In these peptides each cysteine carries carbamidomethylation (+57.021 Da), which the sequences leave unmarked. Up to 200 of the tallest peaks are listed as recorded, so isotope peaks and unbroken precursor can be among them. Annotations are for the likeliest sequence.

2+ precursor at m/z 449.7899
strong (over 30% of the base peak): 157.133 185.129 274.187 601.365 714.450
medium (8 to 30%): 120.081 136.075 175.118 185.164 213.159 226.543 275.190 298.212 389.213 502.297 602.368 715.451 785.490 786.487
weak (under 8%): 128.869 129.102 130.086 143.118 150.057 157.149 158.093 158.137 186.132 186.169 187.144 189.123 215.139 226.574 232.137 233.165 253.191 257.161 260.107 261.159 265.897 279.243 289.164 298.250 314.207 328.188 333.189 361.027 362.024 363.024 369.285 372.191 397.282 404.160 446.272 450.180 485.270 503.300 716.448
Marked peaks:
175.118: y1 +R
274.187: y2 +V
389.213: y3 +D
502.297: y4 +I
601.365: y5 +V
714.450: y6 +I
785.490: y7 +A
185.129: b2 +LA
298.212: b3 +I
397.282: b4 +V
158.093: y1-NH3
257.161: y2-NH3
372.191: y3-NH3
485.270: y4-NH3
157.133: a2
369.285: a4
185.164: internal IV-CO
213.159: internal IV
328.188: internal VID
158.137: a2 isotope
186.132: b2 isotope
186.169: internal IV-CO isotope
275.190: y2 isotope
503.300: y4 isotope
602.368: y5 isotope
715.451: y6 isotope
716.448: y6 2nd isotope
786.487: y7 isotope
First choice: LAIVIDVR
Match confidence: near certain
Calculated mass: 897.5648 Da
Mass error: +0.6 ppm
Explained intensity: 79%
Cleavages seen: 7 of 7
From protein: RNase adapter RapZ (CBS1_04880, A0AAE5XBB5)
Position in protein: 52-59
Order not fixed by the main ion series: none

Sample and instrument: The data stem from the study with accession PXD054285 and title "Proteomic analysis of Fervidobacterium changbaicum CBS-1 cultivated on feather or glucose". Sample species: Fervidobacterium changbaicum. Sample conditions: strain: CBS-1; genome: CP026721. Proteolysis: trypsin. Mass spectrometer used: Orbitrap Exploris 480.